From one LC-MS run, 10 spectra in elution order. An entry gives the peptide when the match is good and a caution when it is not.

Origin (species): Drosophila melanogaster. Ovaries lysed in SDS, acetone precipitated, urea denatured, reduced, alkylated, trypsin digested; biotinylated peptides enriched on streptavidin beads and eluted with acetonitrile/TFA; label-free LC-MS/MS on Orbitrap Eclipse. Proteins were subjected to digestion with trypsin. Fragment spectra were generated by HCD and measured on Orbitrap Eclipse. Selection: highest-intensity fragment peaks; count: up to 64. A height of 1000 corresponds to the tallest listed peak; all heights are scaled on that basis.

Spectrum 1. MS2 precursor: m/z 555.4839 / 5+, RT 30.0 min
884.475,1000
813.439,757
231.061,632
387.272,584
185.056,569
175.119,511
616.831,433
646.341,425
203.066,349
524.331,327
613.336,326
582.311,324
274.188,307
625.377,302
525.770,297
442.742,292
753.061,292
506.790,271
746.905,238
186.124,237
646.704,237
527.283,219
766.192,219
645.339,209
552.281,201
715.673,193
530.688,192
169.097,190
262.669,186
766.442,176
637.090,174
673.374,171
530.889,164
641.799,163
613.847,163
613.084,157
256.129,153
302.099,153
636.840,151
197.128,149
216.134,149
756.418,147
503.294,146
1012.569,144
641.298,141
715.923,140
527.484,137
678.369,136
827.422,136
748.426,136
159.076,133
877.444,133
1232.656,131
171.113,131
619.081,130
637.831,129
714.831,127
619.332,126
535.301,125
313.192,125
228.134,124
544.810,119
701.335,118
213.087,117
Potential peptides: {"DDASKPVH[Carbamidomethyl]LTC[Carbamidomethyl]FIGYKAGMTHIVR": "tentative", "DDASK[Carbamidomethyl]PVHLTC[Carbamidomethyl]FIGYKAGMTHIVR": "speculative"}
These differ only in where the modification sits.
Marked peaks (best match): y1 = 175.119; y2 = 274.188; y3 = 387.272; y4 = 524.331; y4^2 = 262.669; y5 = 625.377; y5^2 = 313.192; y6 = 756.418; y7 = 813.439; y8 = 884.475; y8^2 = 442.742; y9 = 1012.569; y9^2 = 506.790; y11 = 1232.656; y11^2 = 616.831; y12^2 = 673.374; y13^2 = 746.905; y15^2 = 877.444; y19^3 = 753.061; b2 = 231.061; b3 = 302.099; b11^2 = 641.298; b12^2 = 714.831; b10-H2O^2 = 552.281; a2 = 203.066; int. AS = 159.076; int. IG = 171.113; int. PV = 197.128; int. SK = 216.134; b11^2 iso1 = 641.799

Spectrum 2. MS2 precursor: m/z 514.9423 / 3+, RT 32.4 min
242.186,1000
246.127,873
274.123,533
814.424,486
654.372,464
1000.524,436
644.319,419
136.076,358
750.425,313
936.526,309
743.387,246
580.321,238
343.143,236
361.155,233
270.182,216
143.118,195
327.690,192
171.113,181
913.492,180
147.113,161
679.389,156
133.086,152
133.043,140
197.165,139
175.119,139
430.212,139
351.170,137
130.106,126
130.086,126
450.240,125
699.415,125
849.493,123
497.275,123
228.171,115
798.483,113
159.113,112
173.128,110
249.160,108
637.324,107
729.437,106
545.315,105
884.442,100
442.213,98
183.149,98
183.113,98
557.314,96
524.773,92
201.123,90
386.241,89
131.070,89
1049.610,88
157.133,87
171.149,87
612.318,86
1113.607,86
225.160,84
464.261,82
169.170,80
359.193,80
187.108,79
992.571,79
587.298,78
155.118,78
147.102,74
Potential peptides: {"[Carbamidomethyl]-VLC[Carbamidomethyl]LSVAVGHVGM[Oxidation]K": "fair"}
Marked peaks: y1 = 147.113; y3 = 351.170; y4 = 450.240; y5 = 587.298; y6 = 644.319; y7 = 743.387; y8 = 814.424; y9 = 913.492; y10 = 1000.524; y11 = 1113.607; y11^2 = 557.314; y12^2 = 637.324; b2 = 270.182; b3 = 430.212; y1-NH3 = 130.086; y4-CH4SO = 386.241; y6-CH4SO = 580.321; y7-CH4SO = 679.389; y8-CH4SO = 750.425; y9-CH4SO = 849.493; y10-CH4SO = 936.526; y11-CH4SO = 1049.610; b5-H2O = 612.318; a2 = 242.186; int. C[Carbamidomethyl]LS-H2O = 343.143; int. C[Carbamidomethyl]LS = 361.155; immonium C(cam) = 133.043

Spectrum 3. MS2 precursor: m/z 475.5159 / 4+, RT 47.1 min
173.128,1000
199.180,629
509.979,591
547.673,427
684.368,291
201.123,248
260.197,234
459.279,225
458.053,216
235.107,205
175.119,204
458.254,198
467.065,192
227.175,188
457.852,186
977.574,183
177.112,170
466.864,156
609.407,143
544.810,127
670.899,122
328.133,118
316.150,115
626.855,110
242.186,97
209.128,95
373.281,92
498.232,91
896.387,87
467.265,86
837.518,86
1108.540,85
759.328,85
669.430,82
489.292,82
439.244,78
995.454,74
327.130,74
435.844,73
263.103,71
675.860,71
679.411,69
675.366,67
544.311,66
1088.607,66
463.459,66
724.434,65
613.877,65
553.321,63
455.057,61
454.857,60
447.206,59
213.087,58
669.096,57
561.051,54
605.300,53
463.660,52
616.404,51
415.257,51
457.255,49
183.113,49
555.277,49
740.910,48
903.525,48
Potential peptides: not identified

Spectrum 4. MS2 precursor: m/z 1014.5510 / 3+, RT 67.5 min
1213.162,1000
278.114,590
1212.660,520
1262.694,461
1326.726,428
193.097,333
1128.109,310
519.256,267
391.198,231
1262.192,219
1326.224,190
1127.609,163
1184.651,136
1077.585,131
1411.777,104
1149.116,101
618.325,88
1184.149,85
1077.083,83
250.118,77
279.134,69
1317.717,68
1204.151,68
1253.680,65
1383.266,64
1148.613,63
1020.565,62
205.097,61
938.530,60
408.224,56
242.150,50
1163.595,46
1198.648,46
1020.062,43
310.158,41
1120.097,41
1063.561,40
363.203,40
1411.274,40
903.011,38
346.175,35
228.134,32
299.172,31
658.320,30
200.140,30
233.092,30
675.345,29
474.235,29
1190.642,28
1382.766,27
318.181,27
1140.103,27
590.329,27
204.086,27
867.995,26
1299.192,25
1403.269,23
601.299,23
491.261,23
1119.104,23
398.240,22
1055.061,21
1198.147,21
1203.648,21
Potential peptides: {"[Carbamidomethyl]-YGIQVGLTNYAAAYC[Carbamidomethyl]TGLLVARRVLNK": "speculative"}
Marked peaks: y16^2 = 903.011; y17^2 = 938.530; y18^2 = 1020.062; y19^2 = 1077.083; y20^2 = 1127.609; y21^2 = 1184.149; y22^2 = 1212.660; y23^2 = 1262.192; y24^2 = 1326.224; y25^2 = 1382.766; y26^2 = 1411.274; b2 = 278.114; b3 = 391.198; b4 = 519.256; b5 = 618.325; b6 = 675.345; y20-NH3^2 = 1119.104; y22-H2O^2 = 1203.648; y22-NH3^2 = 1204.151; y23-NH3^2 = 1253.680; y24-NH3^2 = 1317.717; b5-NH3 = 601.299; b6-NH3 = 658.320; a1 = 193.097; a2 = 250.118; a3 = 363.203; a4 = 491.261; a5 = 590.329; int. QV-CO = 200.140; int. QV = 228.134; int. IQ = 242.150; int. GIQ = 299.172; int. GIQV = 398.240; y18^2 iso1 = 1020.565; y19^2 iso1 = 1077.585; y20^2 iso1 = 1128.109; y21^2 iso1 = 1184.651; y22^2 iso1 = 1213.162; y23^2 iso1 = 1262.694; y24^2 iso1 = 1326.726; y25^2 iso1 = 1383.266; y26^2 iso1 = 1411.777

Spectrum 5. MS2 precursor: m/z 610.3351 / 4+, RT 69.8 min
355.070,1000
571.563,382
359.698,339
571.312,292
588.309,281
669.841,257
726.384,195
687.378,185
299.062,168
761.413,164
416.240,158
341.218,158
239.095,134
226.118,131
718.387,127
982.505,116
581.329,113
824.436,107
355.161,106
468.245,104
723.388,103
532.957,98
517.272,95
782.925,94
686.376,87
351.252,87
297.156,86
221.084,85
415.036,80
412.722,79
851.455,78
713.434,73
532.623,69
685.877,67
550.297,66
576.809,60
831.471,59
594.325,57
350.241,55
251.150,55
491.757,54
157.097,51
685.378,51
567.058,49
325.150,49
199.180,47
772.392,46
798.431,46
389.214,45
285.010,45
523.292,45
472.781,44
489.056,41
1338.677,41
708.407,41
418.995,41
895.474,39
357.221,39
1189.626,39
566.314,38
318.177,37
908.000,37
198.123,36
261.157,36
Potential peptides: {"GVPQEIIHLIGQ[Deamidated]GISAHVAGAAGNK": "firm"}
Chemical formula: C107H176N32O33
Calculated mass: 2437.3078 Da
Bonds covered: 17 of 24
Marked peaks: y2 = 261.157; y3 = 318.177; y4 = 389.214; y6 = 517.272; y7 = 588.309; y8 = 687.378; y9 = 824.436; y9^2 = 412.722; y10 = 895.474; y11 = 982.505; y11^2 = 491.757; y13^2 = 576.809; y15 = 1338.677; y15^2 = 669.841; y16^2 = 726.384; y17^2 = 782.925; y18^2 = 851.455; y19^2 = 908.000; y21^3 = 686.376; y23^3 = 761.413; y23^4 = 571.312; b2 = 157.097; int. PQE = 355.161; int. PQEI = 468.245; int. PQEII = 581.329; int. PQEIIH = 718.387; y23^4 iso1 = 571.563

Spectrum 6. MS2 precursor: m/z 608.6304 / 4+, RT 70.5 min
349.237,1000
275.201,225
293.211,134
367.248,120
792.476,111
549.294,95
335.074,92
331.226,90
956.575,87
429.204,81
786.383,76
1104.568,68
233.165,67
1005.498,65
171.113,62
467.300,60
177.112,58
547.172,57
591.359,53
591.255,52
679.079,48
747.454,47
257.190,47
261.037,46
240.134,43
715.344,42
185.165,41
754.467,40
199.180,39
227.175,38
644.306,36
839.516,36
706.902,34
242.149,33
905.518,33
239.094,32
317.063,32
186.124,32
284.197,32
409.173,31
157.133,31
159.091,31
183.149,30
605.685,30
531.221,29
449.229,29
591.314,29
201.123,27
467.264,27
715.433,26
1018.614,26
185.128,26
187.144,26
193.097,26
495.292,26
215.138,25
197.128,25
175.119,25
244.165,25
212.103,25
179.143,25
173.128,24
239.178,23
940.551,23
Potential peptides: {"AVLLTAK[Carbamidomethyl]AIGLDLELRPINLLK": "speculative"}
Marked peaks: y3^2 = 187.144; y4^2 = 244.165; y6^2 = 349.237; y13^2 = 747.454; y15^2 = 839.516; y18^3 = 679.079; b2 = 171.113; b3 = 284.197; int. AIG = 242.149; int. LRP = 367.248

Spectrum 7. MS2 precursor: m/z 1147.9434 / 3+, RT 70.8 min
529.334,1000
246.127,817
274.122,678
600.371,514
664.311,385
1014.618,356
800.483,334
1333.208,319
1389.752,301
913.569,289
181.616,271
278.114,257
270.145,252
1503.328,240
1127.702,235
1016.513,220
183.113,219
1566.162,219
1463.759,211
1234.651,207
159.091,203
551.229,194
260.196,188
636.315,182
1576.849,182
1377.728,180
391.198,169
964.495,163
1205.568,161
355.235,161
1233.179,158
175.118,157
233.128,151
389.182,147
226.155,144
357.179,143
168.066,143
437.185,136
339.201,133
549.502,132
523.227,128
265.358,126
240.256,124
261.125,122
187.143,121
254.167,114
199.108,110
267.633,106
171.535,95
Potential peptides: {"C[Carbamidomethyl]IYNLLNSSSNAVRYESAGTLITLSLAPTAIK at M+1": "tentative", "C[Carbamidomethyl]IYNLLN[Deamidated]SSSNAVRYESAGTLITLSLAPTAIK": "speculative", "C[Carbamidomethyl]IYNLLNSSSN[Deamidated]AVRYESAGTLITLSLAPTAIK": "speculative"}
Deamidation and a 13C precursor both add about 1 Da.
Organism: Drosophila melanogaster
Marked peaks (best match): y2 = 260.196; y5 = 529.334; y6 = 600.371; y8 = 800.483; y9 = 913.569; y10 = 1014.618; y11 = 1127.702; b2 = 274.122; b3 = 437.185; b4 = 551.229; b5 = 664.311; a2 = 246.127; a5 = 636.315; int. PT = 199.108; int. APT = 270.145; int. YN = 278.114; int. IYN = 391.198

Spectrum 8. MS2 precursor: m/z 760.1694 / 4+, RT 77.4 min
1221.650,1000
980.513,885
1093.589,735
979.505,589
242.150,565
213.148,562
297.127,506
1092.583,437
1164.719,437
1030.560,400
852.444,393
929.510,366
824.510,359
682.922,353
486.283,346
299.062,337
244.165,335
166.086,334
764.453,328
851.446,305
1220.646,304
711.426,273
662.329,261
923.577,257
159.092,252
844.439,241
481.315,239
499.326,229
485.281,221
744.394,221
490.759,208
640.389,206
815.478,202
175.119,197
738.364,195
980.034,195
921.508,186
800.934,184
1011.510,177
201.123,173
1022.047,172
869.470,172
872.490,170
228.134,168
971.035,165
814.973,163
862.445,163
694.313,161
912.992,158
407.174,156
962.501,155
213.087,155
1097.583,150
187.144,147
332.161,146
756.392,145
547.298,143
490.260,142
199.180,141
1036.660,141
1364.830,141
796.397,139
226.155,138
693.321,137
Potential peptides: {"[Carbamidomethyl]-LDDKNLLVEVQLLESKTYHALSNLPK": "speculative", "LDDK[Carbamidomethyl]NLLVEVQLLESKTYHALSNLPK": "speculative"}
These differ only in where the modification sits.
Marked peaks (best match): y2 = 244.165; y13^2 = 744.394; y14^2 = 800.934; y16^2 = 921.508; y17^2 = 971.035; b6 = 756.392; b7 = 869.470; b9 = 1097.583; y2-H2O = 226.155; y16-NH3^2 = 912.992; b7-NH3 = 852.444

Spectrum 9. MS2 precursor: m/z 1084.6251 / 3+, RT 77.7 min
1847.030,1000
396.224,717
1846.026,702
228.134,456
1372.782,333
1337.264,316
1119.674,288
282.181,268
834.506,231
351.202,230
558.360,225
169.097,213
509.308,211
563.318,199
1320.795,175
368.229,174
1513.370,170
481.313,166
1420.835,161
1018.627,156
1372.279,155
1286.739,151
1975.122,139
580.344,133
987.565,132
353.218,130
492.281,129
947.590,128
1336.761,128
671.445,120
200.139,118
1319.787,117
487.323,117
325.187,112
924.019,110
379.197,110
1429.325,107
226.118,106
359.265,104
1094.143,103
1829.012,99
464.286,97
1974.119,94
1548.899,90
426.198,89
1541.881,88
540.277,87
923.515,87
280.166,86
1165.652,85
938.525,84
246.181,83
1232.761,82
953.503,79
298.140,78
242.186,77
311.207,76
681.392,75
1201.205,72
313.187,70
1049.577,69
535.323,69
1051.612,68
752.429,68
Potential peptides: {"[Carbamidomethyl]-LGPALATGNTIVLKPAEQTSLTALYIAQLVK": "fair"}
Marked peaks: y2 = 246.181; y3 = 359.265; y4 = 487.323; y5 = 558.360; y6 = 671.445; y7 = 834.506; y8 = 947.590; y9 = 1018.627; y10 = 1119.674; y11 = 1232.761; y12 = 1319.787; y13 = 1420.835; y14 = 1548.899; y17 = 1846.026; y17^2 = 923.515; y18 = 1974.119; y18^2 = 987.565; y25^2 = 1336.761; y26^2 = 1372.279; b2 = 228.134; b3 = 325.187; b4 = 396.224; b5 = 509.308; b6 = 580.344; b7 = 681.392; b10 = 953.503; b12 = 1165.652; y17-NH3 = 1829.012; a2 = 200.139; a4 = 368.229; a5 = 481.313; int. PA = 169.097; int. GPA = 226.118; int. LK = 242.186; int. PAL = 282.181; int. PAE = 298.140; int. IAQ = 313.187; int. PALA = 353.218; int. PAEQ = 426.198; y17^2 iso1 = 924.019; y12 iso1 = 1320.795; y25^2 iso1 = 1337.264; y26^2 iso1 = 1372.782; y17 iso1 = 1847.030; y18 iso1 = 1975.122

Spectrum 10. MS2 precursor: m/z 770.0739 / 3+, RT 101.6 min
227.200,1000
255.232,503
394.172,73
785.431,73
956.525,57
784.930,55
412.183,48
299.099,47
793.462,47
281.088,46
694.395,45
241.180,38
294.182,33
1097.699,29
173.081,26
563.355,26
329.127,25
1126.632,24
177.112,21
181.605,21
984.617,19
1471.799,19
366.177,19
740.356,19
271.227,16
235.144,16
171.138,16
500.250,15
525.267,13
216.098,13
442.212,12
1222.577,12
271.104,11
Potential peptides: {"N[Ammonia-loss]NSLLNTPPTFGIYVMGLVFK": "speculative", "NN[Ammonia-loss]SLLNTPPTFGIYVMGLVFK": "speculative"}
These differ only in where the modification sits.
Marked peaks (best match): y2 = 294.182; y5 = 563.355; y6 = 694.395; y7 = 793.462; y8 = 956.525; y10 = 1126.632; y13 = 1471.799; y14^2 = 784.930; b3 = 299.099; b4 = 412.183; b5 = 525.267; b7 = 740.356; b3-H2O = 281.088; b4-H2O = 394.172; b12-NH3 = 1222.577; a3 = 271.104; int. PPTFG = 500.250; y14^2 iso1 = 785.431